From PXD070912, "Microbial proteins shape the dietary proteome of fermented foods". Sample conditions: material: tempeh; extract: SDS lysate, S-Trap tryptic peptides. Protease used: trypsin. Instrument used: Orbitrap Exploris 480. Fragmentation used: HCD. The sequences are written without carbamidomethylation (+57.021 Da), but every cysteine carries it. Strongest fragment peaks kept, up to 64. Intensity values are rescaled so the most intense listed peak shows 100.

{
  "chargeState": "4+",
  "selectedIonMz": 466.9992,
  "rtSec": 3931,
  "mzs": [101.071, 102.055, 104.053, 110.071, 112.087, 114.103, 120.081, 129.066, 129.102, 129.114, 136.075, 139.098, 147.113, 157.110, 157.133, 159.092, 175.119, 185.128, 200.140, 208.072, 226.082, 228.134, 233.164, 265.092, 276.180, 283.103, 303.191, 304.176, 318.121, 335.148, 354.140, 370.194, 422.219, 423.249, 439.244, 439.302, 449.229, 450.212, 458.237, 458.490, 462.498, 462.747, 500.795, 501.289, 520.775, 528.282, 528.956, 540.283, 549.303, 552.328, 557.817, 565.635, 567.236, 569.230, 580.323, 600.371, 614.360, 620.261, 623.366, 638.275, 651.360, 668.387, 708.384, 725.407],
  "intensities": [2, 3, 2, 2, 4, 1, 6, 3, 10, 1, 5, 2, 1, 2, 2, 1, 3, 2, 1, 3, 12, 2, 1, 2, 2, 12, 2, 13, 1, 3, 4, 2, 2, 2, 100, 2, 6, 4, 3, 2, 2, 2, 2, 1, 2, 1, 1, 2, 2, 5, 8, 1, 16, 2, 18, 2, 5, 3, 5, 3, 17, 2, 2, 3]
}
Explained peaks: 175.119 y1 +R | 335.148 y2 +C | 567.236 y4 +TM | 638.275 y5 +A | 370.194 y12++++ | 129.102 b2++ +KK | 500.795 b8++ | 557.817 b9++ +N | 614.360 b10++ +L | 157.110 y1-H2O | 318.121 y2-NH3 | 620.261 y5-H2O | 549.303 b9-NH3++ | 462.498 precursor-H2O++++ | 462.747 precursor-NH3++++ | 102.055 imm E | 104.053 imm M | 112.087 imm R-NH3 | 129.114 imm R
Match: KKMEKELINLATMCR - 99%
PTMs: only the fixed ones | Chemical formula: C78H141N23O23S3 | Calculated mass: 1863.9733 Da | Mass error: -3.0 ppm | Cleavages seen: 8 of 14 | Stretches of unproven order: E4-I8, T12-M13